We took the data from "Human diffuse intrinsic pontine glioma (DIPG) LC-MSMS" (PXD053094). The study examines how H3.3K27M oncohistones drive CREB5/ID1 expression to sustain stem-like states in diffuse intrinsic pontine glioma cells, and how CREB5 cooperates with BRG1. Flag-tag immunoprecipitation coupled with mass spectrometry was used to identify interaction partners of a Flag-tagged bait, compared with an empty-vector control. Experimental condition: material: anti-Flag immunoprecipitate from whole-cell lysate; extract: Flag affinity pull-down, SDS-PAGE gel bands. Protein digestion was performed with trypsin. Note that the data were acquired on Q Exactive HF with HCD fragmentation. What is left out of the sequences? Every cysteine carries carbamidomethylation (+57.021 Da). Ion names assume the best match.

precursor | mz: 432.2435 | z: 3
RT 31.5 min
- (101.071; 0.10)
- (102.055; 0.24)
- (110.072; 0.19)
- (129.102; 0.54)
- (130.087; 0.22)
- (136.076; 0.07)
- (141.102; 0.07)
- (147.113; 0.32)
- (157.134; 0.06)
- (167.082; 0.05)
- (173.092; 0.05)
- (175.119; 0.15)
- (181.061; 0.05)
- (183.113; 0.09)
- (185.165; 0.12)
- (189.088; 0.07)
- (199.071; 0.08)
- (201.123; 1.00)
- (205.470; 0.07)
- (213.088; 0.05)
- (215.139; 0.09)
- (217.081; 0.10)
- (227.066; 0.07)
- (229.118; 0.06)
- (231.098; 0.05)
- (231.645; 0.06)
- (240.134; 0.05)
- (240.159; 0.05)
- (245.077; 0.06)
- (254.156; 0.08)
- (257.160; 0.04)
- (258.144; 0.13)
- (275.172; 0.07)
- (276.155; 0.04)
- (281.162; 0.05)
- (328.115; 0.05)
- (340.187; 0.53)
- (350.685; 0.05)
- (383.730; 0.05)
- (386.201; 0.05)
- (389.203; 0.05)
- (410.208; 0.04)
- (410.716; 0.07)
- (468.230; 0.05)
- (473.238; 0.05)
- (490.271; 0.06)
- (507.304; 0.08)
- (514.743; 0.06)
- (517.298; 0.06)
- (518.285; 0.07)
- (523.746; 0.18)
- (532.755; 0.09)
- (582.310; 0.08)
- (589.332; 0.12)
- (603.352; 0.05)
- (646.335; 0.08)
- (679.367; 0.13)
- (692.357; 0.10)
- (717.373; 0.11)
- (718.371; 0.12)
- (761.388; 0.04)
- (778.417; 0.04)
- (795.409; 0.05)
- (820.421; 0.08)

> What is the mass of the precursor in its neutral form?
It is 1293.709 Da, since (m/z − 1.00728) × 3 gives that value.

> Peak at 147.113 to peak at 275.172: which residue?
The separation is 128.059, consistent with glutamine (Q) at residue mass 128.059.

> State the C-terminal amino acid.
Lysine, written K.

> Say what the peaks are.
y1 = 147.11; y2 = 275.17; y4 = 517.30; y5 = 646.34; y6 = 717.37; b4 = 507.30; b4^2 = 254.16; b7 = 778.42; y1-H2O = 129.10; y1-NH3 = 130.09; y2-H2O = 257.16; y2-NH3 = 258.14; y3-H2O = 386.20; b4-NH3 = 490.27; b5-NH3^2 = 281.16; b7-NH3 = 761.39; immonium Q = 101.07; immonium E = 102.06; immonium H = 110.07

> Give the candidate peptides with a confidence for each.
- KLQHAAELEQK, almost certain

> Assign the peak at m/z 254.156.
m/z 254.156 is b4^2: the first 4 residues (KLQH), charge 2+.

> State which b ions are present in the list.
b4 and b7.